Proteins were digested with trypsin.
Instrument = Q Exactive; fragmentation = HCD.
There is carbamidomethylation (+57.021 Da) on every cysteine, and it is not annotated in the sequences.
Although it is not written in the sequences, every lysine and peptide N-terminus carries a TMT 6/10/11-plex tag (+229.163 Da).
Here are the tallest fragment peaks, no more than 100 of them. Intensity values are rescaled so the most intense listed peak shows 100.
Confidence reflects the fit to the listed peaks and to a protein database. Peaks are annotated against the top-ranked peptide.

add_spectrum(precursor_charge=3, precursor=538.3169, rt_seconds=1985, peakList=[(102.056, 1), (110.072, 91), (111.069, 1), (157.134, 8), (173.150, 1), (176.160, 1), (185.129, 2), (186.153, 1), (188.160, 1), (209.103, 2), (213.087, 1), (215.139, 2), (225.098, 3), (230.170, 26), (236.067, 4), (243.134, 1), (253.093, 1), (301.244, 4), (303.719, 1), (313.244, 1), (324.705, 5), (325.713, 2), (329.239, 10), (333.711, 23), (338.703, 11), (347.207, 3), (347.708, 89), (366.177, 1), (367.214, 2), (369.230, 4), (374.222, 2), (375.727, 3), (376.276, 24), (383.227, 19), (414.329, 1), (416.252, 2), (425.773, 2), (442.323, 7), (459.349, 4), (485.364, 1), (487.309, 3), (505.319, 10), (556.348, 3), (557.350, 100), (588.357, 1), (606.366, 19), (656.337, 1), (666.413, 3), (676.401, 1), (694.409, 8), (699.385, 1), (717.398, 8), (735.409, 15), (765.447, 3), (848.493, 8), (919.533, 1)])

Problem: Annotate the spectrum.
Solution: 376.276 (y1+) | 505.319 (y2+) | 606.366 (y3+) | 735.409 (y4+) | 848.493 (y5+) | 919.533 (y6+) | 329.239 (b1+) | 442.323 (b2+) | 557.350 (b3+) | 694.409 (b4+) | 347.708 (b4++) | 765.447 (b5+) | 383.227 (b5++) | 487.309 (y2-H2O+) | 588.357 (y3-H2O+) | 717.398 (y4-H2O+) | 676.401 (b4-H2O+) | 338.703 (b4-H2O++) | 374.222 (b5-H2O++) | 301.244 (a1+) | 414.329 (a2+) | 666.413 (a4+) | 157.134 (internal-AI-CO) | 185.129 (internal-AI) | 209.103 (internal-HA) | 215.139 (internal-IE-CO) | 225.098 (internal-DH-CO) | 243.134 (internal-IE) | 253.093 (internal-DH) | 366.177 (internal-IDH) | 102.056 (immonium E) | 110.072 (immonium H) | 230.170 (tag ion)

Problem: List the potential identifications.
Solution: VIDHAIETEK
Est. probability: 0.99